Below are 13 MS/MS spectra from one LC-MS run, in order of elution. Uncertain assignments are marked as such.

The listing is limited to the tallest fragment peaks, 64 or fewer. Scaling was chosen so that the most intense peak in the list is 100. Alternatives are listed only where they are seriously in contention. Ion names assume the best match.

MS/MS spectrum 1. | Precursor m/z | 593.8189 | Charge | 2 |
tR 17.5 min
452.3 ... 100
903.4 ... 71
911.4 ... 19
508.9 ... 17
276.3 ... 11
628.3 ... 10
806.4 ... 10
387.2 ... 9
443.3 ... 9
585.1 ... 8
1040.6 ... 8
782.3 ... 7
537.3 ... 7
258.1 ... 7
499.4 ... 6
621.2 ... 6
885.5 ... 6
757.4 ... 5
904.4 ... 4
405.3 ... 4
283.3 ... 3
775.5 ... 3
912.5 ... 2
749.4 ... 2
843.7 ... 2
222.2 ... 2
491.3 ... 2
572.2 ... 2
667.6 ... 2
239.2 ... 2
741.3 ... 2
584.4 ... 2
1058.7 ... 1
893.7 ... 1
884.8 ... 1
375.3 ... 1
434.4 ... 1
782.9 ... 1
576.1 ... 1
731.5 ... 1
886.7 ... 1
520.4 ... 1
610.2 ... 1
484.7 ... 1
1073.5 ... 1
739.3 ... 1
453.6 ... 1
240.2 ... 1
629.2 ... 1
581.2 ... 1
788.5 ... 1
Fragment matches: {"y(2)": 276.3, "y(3)": 405.3, "y(5)": 621.2, "y(6)": 749.4, "y(7)": 806.4, "y(8)": 903.4, "y(8)^2+": 452.3, "y(9)^2+": 508.9, "y(10)^2+": 537.3, "b(8)": 782.3, "b(9)": 911.4, "b(10)": 1040.6, "y(2)-H2O": 258.1, "y(3)-H2O": 387.2, "y(8)-H2O": 885.5, "y(8)-H2O^2+": 443.3, "p-H2O^2+": 585.1, "y(8)-H2O M+1": 886.7, "y(8) M+1": 904.4, "b(9) M+1": 912.5}
ID: LGLPGKTDEEK
Probability correct: 99%
Other possibilities: none close
Modifications: none; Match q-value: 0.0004

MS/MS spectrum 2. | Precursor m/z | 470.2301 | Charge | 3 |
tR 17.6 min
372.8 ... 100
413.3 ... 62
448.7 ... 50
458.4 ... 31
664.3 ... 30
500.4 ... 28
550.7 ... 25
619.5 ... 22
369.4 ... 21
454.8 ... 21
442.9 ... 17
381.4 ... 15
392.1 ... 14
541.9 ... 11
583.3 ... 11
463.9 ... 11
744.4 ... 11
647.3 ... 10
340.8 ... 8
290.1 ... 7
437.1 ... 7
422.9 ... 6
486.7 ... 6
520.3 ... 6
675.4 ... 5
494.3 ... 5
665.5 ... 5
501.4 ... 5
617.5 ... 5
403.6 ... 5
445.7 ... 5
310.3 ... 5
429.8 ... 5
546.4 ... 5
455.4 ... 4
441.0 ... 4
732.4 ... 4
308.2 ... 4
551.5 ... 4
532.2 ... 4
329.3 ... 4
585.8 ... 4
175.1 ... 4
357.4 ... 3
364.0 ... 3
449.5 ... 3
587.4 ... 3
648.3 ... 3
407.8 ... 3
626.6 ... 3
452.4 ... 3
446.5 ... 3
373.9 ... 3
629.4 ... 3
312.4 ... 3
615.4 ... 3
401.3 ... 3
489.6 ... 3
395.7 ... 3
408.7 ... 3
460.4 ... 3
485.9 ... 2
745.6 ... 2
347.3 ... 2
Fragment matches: {"y(3)": 369.4, "y(4)": 500.4, "y(5)": 647.3, "y(6)": 744.4, "y(6)^2+": 372.8, "y(9)^2+": 550.7, "y(10)^2+": 619.5, "y(10)^3+": 413.3, "b(3)": 308.2, "b(6)": 664.3, "b(7)^2+": 381.4, "b(8)^2+": 454.8, "y(9)-H2O^2+": 541.9, "p-H2O^3+": 463.9, "y(4) M+1": 501.4, "y(5) M+1": 648.3, "y(6) M+1": 745.6}
ID: GLHELNPM[Oxidation]MGHR picked at isotope +1
Probability correct: 90%
Other possibilities: GLHELNPMM[Oxidation]GHR picked at isotope +1 (10%)
Localization is not certain.
Modifications: oxidation on M8; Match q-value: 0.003

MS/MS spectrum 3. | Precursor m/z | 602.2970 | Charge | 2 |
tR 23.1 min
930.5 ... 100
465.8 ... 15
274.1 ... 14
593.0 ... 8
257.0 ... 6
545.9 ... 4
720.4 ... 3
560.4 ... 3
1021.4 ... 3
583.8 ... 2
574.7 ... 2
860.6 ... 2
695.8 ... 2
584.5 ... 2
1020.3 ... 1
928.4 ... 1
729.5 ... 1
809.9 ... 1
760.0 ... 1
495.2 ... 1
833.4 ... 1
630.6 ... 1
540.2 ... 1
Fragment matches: {"y(5)": 560.4, "y(6)": 720.4, "y(8)": 930.5, "y(8)^2+": 465.8, "y(9)^2+": 545.9, "b(2)": 274.1, "b(2)-NH3": 257.0, "p-H2O^2+": 593.0}
ID: LC[Carbamidomethyl]PLC[Carbamidomethyl]GNIEK
Probability correct: 99%
Other possibilities: none close
Modifications: carbamidomethylation on C2 and carbamidomethylation on C5; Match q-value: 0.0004

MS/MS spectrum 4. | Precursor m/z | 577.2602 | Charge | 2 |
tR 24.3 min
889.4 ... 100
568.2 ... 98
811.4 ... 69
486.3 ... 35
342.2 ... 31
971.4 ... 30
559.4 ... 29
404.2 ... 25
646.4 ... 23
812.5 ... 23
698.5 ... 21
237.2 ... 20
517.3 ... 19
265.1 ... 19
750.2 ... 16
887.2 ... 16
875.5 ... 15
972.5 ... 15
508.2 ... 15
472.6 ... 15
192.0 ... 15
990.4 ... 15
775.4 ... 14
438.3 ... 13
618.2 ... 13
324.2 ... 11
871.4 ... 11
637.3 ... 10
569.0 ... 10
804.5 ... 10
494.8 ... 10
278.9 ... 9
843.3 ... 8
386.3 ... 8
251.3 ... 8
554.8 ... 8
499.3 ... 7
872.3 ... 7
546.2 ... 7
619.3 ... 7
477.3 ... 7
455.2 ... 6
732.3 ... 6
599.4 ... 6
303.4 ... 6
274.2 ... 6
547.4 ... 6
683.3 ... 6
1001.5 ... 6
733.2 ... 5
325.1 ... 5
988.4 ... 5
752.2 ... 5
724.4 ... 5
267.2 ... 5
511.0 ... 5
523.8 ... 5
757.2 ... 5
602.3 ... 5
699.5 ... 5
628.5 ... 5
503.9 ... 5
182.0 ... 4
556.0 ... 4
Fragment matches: {"y(2)": 267.2, "y(3)": 404.2, "y(4)": 517.3, "y(5)": 646.4, "y(6)": 775.4, "y(7)": 889.4, "y(8)": 990.4, "b(2)": 265.1, "b(4)": 508.2, "b(5)": 637.3, "b(6)": 750.2, "b(8)": 988.4, "b(8)^2+": 494.8, "y(3)-H2O": 386.3, "y(4)-H2O": 499.3, "y(7)-H2O": 871.4, "b(6)-H2O": 732.3, "b(8)-NH3": 971.4, "a(2)": 237.2, "p-H2O^2+": 568.2, "b(8)-NH3 M+1": 972.5}
ID: YTNEEIHTF
Probability correct: 99%
Other possibilities: none close
Modifications: none; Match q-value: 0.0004

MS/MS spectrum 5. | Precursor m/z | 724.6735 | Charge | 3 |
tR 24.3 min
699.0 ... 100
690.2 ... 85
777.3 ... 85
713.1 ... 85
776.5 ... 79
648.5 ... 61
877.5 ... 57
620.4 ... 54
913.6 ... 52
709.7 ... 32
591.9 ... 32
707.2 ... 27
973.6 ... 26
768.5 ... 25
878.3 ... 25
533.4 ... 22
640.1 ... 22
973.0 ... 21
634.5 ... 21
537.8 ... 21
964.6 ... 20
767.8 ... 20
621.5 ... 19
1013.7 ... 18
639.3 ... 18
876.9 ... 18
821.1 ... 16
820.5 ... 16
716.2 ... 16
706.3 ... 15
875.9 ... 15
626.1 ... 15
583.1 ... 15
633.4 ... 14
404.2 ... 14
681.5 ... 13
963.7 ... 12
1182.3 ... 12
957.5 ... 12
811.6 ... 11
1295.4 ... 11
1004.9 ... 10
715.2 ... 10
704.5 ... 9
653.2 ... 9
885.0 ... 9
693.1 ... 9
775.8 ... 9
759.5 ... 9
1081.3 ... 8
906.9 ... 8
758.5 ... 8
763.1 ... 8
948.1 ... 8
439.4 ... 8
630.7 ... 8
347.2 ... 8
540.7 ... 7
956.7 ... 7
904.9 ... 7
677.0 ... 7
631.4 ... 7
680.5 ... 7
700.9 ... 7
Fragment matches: {"y(3)": 347.2, "y(4)": 404.2, "y(5)": 533.4, "y(6)": 620.4, "y(8)": 776.5, "y(9)": 877.5, "y(9)^2+": 439.4, "y(19)^2+": 973.0, "b(6)": 680.5, "b(10)": 1081.3, "b(11)": 1182.3, "b(11)^2+": 591.9, "b(12)": 1295.4, "b(12)^2+": 648.5, "b(13)^2+": 699.0, "b(15)^2+": 777.3, "b(16)^2+": 820.5, "b(17)^2+": 885.0, "b(18)^2+": 913.6, "b(20)^2+": 1013.7, "y(8)-H2O": 758.5, "y(8)-NH3": 759.5, "b(16)-H2O^2+": 811.6, "b(19)-H2O^2+": 948.1, "y(6) M+1": 621.5, "y(9) M+1": 878.3}
ID: NLDAEHGNDDTLTGVSEGSLK
Probability correct: 99%
Other possibilities: none close
Modifications: none; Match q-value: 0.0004

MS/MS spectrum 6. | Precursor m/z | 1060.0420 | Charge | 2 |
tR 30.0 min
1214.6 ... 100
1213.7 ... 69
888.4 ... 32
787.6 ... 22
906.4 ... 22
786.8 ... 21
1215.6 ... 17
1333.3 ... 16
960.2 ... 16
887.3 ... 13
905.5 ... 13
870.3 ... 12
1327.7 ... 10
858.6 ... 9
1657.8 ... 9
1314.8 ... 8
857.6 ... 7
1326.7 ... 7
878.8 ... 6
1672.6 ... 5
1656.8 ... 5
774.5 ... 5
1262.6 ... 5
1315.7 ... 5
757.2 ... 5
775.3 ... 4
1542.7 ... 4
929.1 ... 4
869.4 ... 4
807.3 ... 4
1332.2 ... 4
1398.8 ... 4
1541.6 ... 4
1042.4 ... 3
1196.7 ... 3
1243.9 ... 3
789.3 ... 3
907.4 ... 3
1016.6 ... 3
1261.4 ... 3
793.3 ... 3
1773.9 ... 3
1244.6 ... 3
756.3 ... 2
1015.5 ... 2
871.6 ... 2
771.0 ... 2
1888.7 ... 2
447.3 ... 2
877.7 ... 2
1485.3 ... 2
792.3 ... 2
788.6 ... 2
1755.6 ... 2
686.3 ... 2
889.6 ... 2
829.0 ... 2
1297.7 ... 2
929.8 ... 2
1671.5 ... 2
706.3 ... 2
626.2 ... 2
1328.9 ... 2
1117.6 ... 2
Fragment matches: nothing assigned
ID: unassigned

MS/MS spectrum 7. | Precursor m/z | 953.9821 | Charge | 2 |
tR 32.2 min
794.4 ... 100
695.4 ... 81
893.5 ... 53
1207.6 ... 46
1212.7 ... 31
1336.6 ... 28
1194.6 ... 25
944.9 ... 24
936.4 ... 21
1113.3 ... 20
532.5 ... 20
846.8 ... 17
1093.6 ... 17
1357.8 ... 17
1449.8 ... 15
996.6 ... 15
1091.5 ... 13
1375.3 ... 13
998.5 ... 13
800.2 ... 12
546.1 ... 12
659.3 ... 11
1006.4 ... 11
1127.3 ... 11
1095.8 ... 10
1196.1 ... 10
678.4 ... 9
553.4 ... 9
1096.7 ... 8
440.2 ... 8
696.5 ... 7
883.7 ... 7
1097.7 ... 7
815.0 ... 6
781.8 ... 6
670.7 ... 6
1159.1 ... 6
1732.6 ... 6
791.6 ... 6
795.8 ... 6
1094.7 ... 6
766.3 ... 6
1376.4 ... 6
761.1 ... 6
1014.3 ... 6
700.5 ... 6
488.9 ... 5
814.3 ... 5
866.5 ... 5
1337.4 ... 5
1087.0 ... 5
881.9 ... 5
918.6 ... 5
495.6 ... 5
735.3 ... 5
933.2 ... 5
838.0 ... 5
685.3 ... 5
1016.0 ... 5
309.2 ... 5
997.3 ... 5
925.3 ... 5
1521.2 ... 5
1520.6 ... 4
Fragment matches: {"y(5)": 695.4, "y(6)": 794.4, "y(7)": 893.5, "y(8)": 1006.4, "y(9)": 1093.6, "y(10)": 1207.6, "y(11)": 1336.6, "y(12)": 1449.8, "y(13)^2+": 761.1, "y(15)^2+": 846.8, "b(7)": 700.5, "b(8)": 814.3, "b(12)": 1212.7, "y(15)-H2O^2+": 838.0, "b(5)-H2O": 440.2, "b(6)-H2O": 553.4, "b(10)-H2O": 996.6, "b(12)-H2O": 1194.6, "b(13)-H2O": 1357.8, "p-H2O^2+": 944.9, "y(5) M+1": 696.5, "y(9) M+1": 1094.7, "y(11) M+1": 1337.4}
ID: ITN[Deamidated]GALENSIVVYNENR
Probability correct: 95%
Other possibilities: none close
Modifications: deamidation on N3; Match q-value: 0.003

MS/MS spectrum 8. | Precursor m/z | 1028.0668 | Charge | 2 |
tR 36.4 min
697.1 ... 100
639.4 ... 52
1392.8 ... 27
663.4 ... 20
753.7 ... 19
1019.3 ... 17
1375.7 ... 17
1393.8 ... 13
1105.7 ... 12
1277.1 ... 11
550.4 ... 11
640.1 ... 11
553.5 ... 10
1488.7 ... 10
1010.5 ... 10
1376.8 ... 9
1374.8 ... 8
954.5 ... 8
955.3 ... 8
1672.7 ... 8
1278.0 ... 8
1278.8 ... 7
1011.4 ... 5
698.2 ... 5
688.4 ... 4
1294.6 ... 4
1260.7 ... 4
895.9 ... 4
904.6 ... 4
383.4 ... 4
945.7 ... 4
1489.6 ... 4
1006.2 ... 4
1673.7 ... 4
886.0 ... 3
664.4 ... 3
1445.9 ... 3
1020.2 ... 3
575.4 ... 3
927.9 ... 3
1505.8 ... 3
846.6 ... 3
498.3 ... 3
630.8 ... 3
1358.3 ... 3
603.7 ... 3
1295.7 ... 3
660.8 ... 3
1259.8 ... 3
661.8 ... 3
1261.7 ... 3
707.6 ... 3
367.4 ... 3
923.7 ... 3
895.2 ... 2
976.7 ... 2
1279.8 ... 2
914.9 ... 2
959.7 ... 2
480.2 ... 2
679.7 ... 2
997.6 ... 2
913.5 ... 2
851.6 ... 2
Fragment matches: {"y(5)": 550.4, "y(6)": 663.4, "y(15)": 1672.7, "b(3)": 383.4, "b(4)": 480.2, "b(6)": 707.6, "b(8)": 976.7, "b(9)": 1105.7, "b(9)^2+": 553.5, "b(11)^2+": 639.4, "b(12)": 1392.8, "b(12)^2+": 697.1, "b(13)": 1505.8, "b(13)^2+": 753.7, "b(5)-H2O": 575.4, "b(7)-NH3": 846.6, "b(8)-NH3": 959.7, "b(11)-H2O": 1259.8, "b(11)-NH3": 1260.7, "b(12)-H2O": 1374.8, "b(12)-NH3": 1375.7, "b(13)-NH3": 1488.7, "p-H2O^2+": 1019.3, "y(6) M+1": 664.4, "b(11)-NH3 M+1": 1261.7, "b(12)-NH3 M+1": 1376.8, "b(12) M+1": 1393.8, "b(13)-NH3 M+1": 1489.6, "y(15) M+1": 1673.7}
ID: ILRPINRLEGDDIPVSTF
Probability correct: 99%
Other possibilities: none close
Modifications: none; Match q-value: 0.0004

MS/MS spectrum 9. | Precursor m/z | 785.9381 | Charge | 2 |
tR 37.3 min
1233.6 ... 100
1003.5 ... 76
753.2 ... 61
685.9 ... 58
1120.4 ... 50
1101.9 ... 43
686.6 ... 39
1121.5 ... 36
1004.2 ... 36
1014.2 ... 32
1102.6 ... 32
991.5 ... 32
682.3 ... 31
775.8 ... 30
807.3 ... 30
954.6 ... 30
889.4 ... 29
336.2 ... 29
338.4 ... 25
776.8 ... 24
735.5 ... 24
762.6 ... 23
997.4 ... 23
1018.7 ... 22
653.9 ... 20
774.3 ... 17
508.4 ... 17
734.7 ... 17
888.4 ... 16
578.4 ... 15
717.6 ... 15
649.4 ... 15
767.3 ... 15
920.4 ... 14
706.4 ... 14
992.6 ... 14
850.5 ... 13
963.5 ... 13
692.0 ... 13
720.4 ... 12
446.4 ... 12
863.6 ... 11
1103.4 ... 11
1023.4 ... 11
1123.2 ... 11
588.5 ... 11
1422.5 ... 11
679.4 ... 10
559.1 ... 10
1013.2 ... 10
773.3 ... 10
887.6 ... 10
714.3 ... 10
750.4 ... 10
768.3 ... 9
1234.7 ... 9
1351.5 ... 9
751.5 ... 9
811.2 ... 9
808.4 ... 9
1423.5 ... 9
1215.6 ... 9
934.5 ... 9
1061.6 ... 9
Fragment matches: {"y(5)": 559.1, "y(6)": 706.4, "y(7)": 807.3, "y(8)": 920.4, "y(9)": 991.5, "y(10)": 1120.4, "y(11)": 1233.6, "y(12)^2+": 685.9, "y(13)^2+": 735.5, "b(3)": 336.2, "b(5)": 578.4, "b(6)": 649.4, "y(11)-H2O": 1215.6, "p-H2O^2+": 775.8, "y(7) M+1": 808.4, "y(9) M+1": 992.6, "y(10) M+1": 1121.5, "y(11) M+1": 1234.7}
ID: VVHIEALTM[Oxidation]LDLAK picked at isotope +2
Probability correct: 90%
Other possibilities: none close
Modifications: oxidation on M9

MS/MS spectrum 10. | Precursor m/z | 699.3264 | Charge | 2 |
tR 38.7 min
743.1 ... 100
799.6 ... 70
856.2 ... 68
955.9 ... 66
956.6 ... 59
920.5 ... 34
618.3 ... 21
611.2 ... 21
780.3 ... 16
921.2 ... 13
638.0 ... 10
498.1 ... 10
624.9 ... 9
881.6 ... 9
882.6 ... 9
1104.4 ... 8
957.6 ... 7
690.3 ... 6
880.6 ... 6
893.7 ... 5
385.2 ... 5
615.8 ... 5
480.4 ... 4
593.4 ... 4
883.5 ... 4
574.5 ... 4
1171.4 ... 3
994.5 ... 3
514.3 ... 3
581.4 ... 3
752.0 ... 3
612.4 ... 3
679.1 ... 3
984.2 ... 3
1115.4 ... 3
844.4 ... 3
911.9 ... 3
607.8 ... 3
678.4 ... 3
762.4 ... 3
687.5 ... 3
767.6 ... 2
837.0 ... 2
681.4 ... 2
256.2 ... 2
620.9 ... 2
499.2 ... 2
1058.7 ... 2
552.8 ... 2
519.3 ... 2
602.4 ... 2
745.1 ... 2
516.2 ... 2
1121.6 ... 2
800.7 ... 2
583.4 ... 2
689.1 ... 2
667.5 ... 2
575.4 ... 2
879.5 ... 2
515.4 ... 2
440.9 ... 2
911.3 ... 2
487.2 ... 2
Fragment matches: {"y(7)": 780.3, "b(5)": 618.3, "b(7)": 844.4, "b(11)^2+": 624.9, "y(7)-H2O": 762.4, "p-H2O^2+": 690.3}
ID: M[Oxidation]ENKVPELFGSM
Probability correct: 90%
Other possibilities: none close
Modifications: oxidation on M1; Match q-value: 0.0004

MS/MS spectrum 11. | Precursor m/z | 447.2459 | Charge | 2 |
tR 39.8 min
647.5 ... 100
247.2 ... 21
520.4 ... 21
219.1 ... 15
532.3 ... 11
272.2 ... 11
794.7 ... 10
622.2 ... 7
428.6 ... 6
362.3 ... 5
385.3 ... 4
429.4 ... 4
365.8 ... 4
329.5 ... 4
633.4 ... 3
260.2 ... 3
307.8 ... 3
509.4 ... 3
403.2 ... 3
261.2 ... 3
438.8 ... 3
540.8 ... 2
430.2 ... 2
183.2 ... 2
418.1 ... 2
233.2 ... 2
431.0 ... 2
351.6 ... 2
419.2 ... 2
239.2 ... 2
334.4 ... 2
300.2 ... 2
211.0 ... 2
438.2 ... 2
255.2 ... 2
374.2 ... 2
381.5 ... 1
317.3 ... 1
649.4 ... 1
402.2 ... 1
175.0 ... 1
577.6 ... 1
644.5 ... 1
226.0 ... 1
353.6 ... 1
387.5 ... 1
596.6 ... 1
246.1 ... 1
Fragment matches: {"y(2)": 272.2, "y(3)": 385.3, "y(4)": 532.3, "y(5)": 647.5, "y(6)": 794.7, "b(2)": 247.2, "b(3)": 362.3, "b(4)": 509.4, "b(5)": 622.2, "a(2)": 219.1}
ID: VFDFLPR
Probability correct: 99%
Other possibilities: none close
Modifications: none; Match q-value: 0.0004

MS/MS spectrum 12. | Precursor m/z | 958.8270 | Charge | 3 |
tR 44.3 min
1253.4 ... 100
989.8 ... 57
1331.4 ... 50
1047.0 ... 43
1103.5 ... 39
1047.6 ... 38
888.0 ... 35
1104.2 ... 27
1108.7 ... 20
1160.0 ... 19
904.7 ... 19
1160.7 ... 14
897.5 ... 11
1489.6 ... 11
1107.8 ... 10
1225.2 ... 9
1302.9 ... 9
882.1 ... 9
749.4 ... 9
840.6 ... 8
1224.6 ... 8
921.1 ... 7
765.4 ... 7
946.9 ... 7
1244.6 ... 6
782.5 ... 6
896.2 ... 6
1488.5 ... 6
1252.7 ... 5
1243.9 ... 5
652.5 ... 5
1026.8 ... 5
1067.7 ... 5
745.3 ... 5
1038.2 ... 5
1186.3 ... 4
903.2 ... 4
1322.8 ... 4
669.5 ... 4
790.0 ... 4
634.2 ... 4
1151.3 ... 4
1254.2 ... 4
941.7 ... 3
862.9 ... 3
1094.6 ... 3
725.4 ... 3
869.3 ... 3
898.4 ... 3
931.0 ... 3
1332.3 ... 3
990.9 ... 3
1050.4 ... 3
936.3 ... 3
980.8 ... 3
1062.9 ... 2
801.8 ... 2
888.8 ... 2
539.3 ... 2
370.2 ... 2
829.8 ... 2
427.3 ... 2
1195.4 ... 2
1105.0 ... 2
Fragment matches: {"y(6)": 749.4, "y(13)^2+": 725.4, "y(14)^2+": 790.0, "y(15)^2+": 840.6, "y(16)^2+": 904.7, "y(18)^2+": 989.8, "y(19)^2+": 1047.0, "y(20)^2+": 1103.5, "y(21)^2+": 1160.0, "y(22)^2+": 1224.6, "y(23)^2+": 1253.4, "y(24)^2+": 1302.9, "y(25)^2+": 1331.4, "y(25)^3+": 888.0, "b(4)": 370.2, "b(5)": 427.3, "b(7)": 669.5, "b(8)": 782.5, "b(9)": 897.5, "b(11)": 1067.7, "y(5)-H2O": 634.2, "b(6)-NH3": 539.3, "b(8)-NH3": 765.4, "y(25)-H2O^3+ or y(25)-NH3^3+": 882.1, "b(9) M+1": 898.4}
ID: NVGVGELLN[Deamidated]GLQTETGETALKPYQEGR
Probability correct: 98%
Other possibilities: none close
Modifications: deamidation on N9; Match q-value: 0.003

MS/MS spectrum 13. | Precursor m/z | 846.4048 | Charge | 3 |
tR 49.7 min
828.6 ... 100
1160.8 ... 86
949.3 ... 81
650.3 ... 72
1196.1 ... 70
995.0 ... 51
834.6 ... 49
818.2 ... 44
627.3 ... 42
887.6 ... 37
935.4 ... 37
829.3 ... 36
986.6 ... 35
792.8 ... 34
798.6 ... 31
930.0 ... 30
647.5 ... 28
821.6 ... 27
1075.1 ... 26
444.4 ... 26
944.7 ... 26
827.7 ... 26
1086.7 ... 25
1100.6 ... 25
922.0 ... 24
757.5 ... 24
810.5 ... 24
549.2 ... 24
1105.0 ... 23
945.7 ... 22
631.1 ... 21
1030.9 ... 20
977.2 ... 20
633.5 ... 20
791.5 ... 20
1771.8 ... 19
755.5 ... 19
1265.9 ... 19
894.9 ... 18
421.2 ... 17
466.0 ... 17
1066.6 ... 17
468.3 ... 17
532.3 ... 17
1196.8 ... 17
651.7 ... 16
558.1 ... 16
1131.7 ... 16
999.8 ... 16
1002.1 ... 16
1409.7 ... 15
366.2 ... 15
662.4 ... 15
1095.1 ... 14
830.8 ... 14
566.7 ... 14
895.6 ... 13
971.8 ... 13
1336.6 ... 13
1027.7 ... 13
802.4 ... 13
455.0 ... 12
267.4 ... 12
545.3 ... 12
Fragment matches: {"y(5)": 549.2, "y(6)": 650.3, "y(9)": 949.3, "y(15)^2+": 791.5, "y(22)^3+": 798.6, "b(8)": 827.7, "b(16)^2+": 830.8, "b(17)^2+": 894.9, "b(18)^2+": 944.7, "b(19)^2+": 995.0, "b(20)^2+": 1075.1, "b(22)^2+": 1160.8, "b(23)^2+": 1196.1, "y(5)-NH3": 532.3, "y(19)-H2O^2+": 1027.7, "b(16)-H2O^2+": 821.6, "b(18)-H2O^2+": 935.4}
ID: SGHLAFLTEEALTSMAEVTC[Carbamidomethyl]GNAK
Probability correct: 99%
Other possibilities: none close
Modifications: carbamidomethylation on C20; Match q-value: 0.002

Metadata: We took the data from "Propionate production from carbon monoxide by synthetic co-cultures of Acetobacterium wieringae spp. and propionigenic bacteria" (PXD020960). Species in the dataset: Acetobacterium wieringae and Anaerotignum neopropionicum DSM 3847. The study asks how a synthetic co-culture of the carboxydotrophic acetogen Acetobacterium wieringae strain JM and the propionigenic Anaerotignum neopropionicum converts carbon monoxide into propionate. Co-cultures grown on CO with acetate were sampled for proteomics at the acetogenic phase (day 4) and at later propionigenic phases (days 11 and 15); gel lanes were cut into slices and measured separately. Sample details: strain: Acetobacterium wieringae strain JM + Anaerotignum neopropionicum DSM 3847; material: cell pellet; treatment: carbon monoxide with 20 mM acetate; medium: basal medium with 1 mM formate, 0.1 g/L yeast extract, 20 mM acetate, CO/N2/CO2 (50:30:20) headspace; time: day 15; extract: SDS lysate, in-gel trypsin digest; fraction: gel slice 1. Protease used: trypsin. Instrument used: LTQ Orbitrap. Fragmentation used: CID. MS2 resolution: low (0.5 m/z tolerance).